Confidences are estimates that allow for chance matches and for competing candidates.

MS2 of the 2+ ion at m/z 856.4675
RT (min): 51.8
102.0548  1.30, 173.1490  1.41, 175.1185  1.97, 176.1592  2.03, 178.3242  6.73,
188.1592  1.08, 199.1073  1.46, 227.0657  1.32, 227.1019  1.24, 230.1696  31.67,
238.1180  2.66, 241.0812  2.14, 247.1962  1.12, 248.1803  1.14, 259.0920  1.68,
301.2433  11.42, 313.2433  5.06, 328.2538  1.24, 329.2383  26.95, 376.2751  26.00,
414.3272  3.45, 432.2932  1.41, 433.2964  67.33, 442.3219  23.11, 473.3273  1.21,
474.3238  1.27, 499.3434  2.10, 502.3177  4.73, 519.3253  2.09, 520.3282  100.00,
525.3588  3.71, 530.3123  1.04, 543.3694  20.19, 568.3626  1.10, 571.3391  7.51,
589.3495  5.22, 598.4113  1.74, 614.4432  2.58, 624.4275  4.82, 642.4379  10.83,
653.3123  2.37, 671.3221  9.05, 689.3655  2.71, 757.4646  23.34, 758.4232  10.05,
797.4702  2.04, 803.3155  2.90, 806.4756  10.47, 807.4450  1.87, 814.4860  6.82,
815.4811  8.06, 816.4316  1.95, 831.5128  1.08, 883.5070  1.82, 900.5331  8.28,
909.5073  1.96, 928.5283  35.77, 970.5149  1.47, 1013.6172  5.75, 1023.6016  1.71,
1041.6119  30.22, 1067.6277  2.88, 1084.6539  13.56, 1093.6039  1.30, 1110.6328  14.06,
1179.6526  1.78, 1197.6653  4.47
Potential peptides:
#1 [TMT6plex]-VITVDGNIC[Trioxidation]SGK[TMT6plex] (prob. 90%)
Elemental formula: C66[13C]8H128N16[15N]2O25S
Calculated monoisotopic mass: 1710.9228 Da
Error: -1.4 ppm
Backbone bonds with an ion: 11 of 11
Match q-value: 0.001
Stretches of unproven order: none
Peaks accounted for: 376.2751 is y1 +K[TMT6plex] | 433.2964 is y2 +G | 520.3282 is y3 +S | 671.3221 is y4 +C[Trioxidation] | 329.2383 is b1 +[TMT6plex]-V | 442.3219 is b2 +I | 543.3694 is b3 +T | 642.4379 is b4 +V | 757.4646 is b5 +D | 814.4860 is b6 +G | 928.5283 is b7 +N | 1041.6119 is b8 +I | 502.3177 is y3-H2O | 653.3123 is y4-H2O | 525.3588 is b3-H2O | 624.4275 is b4-H2O | 1023.6016 is b8-H2O | 301.2433 is a1 | 414.3272 is a2 | 614.4432 is a4 | 900.5331 is a7 | 1013.6172 is a8 | 230.1696 is cleaved tag

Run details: Biological source: Mus musculus. Experimental condition: strain: C57BL/6J; material: quadriceps muscle; extract: TiO2 phosphopeptide enrichment (acetyl-lysine flow-through); sex: female; mixed groups: young, aged, aged + Corylin, pooled reference. The protein sample was treated with trypsin for digestion. The instrument was Orbitrap Fusion Lumos.